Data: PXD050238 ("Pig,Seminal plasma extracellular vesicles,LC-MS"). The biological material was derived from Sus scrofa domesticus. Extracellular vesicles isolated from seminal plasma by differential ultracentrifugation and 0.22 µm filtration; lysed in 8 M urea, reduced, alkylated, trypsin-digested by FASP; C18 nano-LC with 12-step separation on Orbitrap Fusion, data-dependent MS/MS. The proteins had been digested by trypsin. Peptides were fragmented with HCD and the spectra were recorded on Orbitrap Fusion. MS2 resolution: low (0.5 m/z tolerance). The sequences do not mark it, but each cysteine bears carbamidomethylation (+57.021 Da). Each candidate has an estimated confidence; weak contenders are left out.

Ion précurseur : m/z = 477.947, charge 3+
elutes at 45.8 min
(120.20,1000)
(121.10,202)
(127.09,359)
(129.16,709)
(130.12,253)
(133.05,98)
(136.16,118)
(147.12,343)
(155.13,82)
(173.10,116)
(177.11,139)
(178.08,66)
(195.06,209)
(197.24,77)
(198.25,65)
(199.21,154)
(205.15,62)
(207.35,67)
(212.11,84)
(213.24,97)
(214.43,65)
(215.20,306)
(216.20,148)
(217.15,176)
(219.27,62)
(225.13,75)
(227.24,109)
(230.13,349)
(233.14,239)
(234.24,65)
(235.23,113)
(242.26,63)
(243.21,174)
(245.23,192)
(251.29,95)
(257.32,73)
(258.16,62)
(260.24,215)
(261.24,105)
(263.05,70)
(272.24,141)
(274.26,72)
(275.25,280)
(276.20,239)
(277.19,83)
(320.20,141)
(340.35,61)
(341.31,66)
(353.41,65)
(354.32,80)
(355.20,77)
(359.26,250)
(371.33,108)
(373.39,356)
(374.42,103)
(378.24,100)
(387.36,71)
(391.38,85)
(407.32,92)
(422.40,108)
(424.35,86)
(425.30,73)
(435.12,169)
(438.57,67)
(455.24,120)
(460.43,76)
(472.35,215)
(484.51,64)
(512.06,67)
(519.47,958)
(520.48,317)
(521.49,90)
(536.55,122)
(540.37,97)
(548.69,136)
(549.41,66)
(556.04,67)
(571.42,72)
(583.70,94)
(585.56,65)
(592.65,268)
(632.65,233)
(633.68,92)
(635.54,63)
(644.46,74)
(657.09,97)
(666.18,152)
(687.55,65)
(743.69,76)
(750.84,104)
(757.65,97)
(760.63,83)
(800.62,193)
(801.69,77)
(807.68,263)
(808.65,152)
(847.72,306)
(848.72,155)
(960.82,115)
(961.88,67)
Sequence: TQELLSQLPFKK (confident, 99%)
PTMs: none | Formula: C66H110N16O19 | Theoretical neutral mass: 1430.8133 Da | Share of listed intensity explained: 40% | Backbone bonds with an ion: 11 of 11 | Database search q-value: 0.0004 | Protein match: Glutaredoxin-1 (A0A8D1VRN3) | Protein positions: 28-39 | Precursor neutral mass: 1430.819 Da
Interpreted peaks: Imm-F = 120.20, y1-H2O = 129.16, y1 = 147.12, b2-H2O or y3^2 = 212.11, b2 = 230.13, y2-H2O = 257.32, y2 = 275.25, b3-H2O = 341.31, b3 = 359.26, y3 = 422.40, y7^2 = 424.35, y4 = 519.47, y4+i = 520.48, b5 = 585.56, y5 = 632.65, y5+i = 633.68, y11^2 = 666.18, y6 = 760.63, b7 = 800.62, b7+i = 801.69, y7 = 847.72, y7+i = 848.72, y8 = 960.82, y8+i = 961.88